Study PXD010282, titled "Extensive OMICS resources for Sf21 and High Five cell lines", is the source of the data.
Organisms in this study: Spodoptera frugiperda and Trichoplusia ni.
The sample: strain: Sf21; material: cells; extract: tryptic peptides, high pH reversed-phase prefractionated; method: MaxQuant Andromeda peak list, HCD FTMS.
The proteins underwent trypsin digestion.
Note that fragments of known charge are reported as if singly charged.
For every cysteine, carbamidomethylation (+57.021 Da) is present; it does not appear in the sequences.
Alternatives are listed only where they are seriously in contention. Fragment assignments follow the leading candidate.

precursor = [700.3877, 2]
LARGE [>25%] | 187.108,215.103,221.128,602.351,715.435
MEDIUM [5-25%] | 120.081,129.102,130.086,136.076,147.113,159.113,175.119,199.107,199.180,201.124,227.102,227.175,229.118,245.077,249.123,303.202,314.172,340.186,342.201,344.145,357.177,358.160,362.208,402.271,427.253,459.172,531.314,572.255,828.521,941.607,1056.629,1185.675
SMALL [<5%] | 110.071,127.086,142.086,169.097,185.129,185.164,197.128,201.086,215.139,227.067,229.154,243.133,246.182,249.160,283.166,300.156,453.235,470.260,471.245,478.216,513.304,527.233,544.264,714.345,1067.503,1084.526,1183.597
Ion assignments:
| m/z | ion |
|---|---|
| 147.113 | y1 +K |
| 246.182 | y2 +V |
| 303.202 | y3 +G |
| 402.271 | y4 +V |
| 531.314 | y5 +E |
| 602.351 | y6 +A |
| 715.435 | y7 +I |
| 828.521 | y8 +L |
| 941.607 | y9 +L |
| 1056.629 | y10 +D |
| 1185.675 | y11 +E |
| 215.103 | b2 +DV |
| 344.145 | b3 +E |
| 459.172 | b4 +D |
| 572.255 | b5 +L |
| 129.102 | y1-H2O |
| 130.086 | y1-NH3 |
| 229.154 | y2-NH3 |
| 513.304 | y5-H2O |
| 187.108 | a2 |
| 544.264 | a5 |
| 185.129 | int. IA |
| 199.180 | int. LL-CO |
| 201.086 | int. AE |
| 201.124 | int. VE-CO |
| 227.067 | int. ED-H2O |
| 227.175 | int. LL |
| 229.118 | int. VE |
| 245.077 | int. ED |
| 300.156 | int. AEV |
| 314.172 | int. IAE |
| 342.201 | int. DLL |
| 357.177 | int. AEVG |
| 358.160 | int. EDL |
| 427.253 | int. LIAE |
| 471.245 | int. EDLL |
Assignment: DVEDLLIAEVGVK
Certainty: confident
Intensity explained: 70%
Bonds covered: 11 of 12
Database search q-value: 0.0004
From protein: Endoplasmic reticulum resident protein 29 (LOC118275131, A0A2H1WVK2)
Position in protein: 70-82
Species: Spodoptera frugiperda
Measured neutral mass: 1398.761 Da
Order not shown by the fragments: D1-V2